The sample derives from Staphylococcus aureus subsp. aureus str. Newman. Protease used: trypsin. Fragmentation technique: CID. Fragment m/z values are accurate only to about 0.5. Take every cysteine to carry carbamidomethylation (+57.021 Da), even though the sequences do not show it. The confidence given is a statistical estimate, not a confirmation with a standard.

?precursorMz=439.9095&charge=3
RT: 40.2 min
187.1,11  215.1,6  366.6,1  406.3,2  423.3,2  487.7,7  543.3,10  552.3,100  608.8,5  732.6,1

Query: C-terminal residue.
K = lysine.

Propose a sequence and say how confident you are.
* TLEELPENAR[+10.0083]K[+8.0142], firm

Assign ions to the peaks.
187.1	a(2)
215.1	b(2)
487.7	y(8)++
543.3	y(9)-H2O++
552.3	y(9)++
608.8	y(10)++